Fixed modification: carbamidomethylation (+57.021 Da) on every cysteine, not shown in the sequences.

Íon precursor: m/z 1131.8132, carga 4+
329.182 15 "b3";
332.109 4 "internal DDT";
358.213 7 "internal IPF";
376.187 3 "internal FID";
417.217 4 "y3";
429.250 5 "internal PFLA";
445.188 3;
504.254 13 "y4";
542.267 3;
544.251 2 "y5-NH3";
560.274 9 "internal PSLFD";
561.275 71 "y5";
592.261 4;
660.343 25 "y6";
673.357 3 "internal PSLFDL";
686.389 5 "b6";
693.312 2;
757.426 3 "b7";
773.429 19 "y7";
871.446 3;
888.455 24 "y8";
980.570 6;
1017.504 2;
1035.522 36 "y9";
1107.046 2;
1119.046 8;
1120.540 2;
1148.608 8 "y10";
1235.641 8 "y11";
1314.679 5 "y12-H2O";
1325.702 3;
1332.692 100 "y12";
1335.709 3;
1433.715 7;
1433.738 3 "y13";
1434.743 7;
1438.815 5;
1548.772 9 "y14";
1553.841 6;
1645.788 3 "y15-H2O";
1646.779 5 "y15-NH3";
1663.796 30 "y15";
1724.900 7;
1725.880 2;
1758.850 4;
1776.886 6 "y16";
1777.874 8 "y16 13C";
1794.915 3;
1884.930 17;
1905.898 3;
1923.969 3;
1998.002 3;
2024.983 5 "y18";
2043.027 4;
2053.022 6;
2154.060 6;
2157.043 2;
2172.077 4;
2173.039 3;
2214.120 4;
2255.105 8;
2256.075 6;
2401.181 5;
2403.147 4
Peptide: TNIPFLASLLTHPTFIDGNCWTTFIDDTPSLFDLVGSQNR
Certainty: confident
Chemical formula: C205H307N51O63S; Precursor mass error: +2.9 ppm; Intensity explained: 73%; Observed mass: 4523.224 Da; Order not fixed by the main ion series: T1-I3, P4-L6, S8-T22, T23-F24, Q38-R40

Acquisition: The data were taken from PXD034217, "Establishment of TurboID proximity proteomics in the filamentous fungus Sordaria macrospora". Taxonomy: Sordaria macrospora. Sample conditions: material: mycelium; medium: Sordaria Westergaard's medium with 50 nM biotin and 40 mg/L arginine; time: 4 days growth; treatment: biotin boost 10 µM, 30 min; extract: biotin affinity purification (Strep-Tactin). Digestion protease: trypsin. The measurements were made on Q Exactive HF. The software merged each recognised isotope cluster into one peak at charge 1.